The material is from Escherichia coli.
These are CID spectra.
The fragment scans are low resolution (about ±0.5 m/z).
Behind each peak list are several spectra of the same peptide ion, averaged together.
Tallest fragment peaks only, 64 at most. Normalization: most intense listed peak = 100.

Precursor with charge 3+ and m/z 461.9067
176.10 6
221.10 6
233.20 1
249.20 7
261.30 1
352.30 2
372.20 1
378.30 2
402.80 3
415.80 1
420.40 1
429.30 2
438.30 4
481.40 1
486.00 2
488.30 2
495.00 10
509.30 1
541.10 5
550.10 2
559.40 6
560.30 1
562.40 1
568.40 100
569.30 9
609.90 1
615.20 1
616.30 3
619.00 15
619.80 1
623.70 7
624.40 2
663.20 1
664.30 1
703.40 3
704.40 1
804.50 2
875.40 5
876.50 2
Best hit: FTFIATSGAFHGK
Confidence: high, 99%
Mods: none | Formula: C66H94N16O17 | Calculated mass: 1382.6983 Da | Taxon: Escherichia coli | Order not fixed by the main ion series: F10-K13
Fragment matches:
y11^2	568.40
y12^2	619.00
y10^2	495.00
b2	249.20
a2	221.10
y5	559.40
y9	875.40
y9^2	438.30
y7	703.40
y8^2	402.80
y6	616.30
y9-H2O^2	429.30
y7^2	352.30
y4	488.30
y10-H2O^2	486.00
y9 13C	876.50
y7 13C	704.40
y5 13C	560.30